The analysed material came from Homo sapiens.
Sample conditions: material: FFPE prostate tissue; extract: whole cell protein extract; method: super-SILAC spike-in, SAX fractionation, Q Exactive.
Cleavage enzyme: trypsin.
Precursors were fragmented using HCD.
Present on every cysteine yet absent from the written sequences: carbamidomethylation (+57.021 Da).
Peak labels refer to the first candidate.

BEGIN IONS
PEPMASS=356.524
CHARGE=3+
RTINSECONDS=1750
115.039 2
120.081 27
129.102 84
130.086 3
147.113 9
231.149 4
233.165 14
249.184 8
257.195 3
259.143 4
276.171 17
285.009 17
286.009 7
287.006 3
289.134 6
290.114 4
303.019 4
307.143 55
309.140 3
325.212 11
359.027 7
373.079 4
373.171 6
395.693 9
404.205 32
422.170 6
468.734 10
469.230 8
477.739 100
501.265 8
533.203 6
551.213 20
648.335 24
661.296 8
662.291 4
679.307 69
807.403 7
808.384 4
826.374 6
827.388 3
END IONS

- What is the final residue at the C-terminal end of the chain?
  Lysine, written K.

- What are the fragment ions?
  147.113 y1 +K, 307.143 y2 +C, 422.170 y3 +D, 551.213 y4 +E, 679.307 y5 +K, 807.403 y6 +K, 404.205 y6++, 477.739 y7++ +F, 129.102 y1-H2O, 130.086 y1-NH3, 289.134 y2-H2O, 290.114 y2-NH3, 533.203 y4-H2O, 661.296 y5-H2O, 395.693 y6-NH3++, 468.734 y7-H2O++, 469.230 y7-NH3++, 233.165 a2, 257.195 internal KK, 276.171 internal FK, 373.171 internal KED, 501.265 internal KKED, 120.081 imm F

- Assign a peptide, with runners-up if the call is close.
  IFKKEDCK 99%

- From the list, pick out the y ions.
  y1, y2, y3, y4, y5, y6 and y7.

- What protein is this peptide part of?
  Beta-microseminoprotein (MSMB, P08118), residues 87 to 94.

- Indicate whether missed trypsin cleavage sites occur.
  Uncut after K3 and K4; total 2.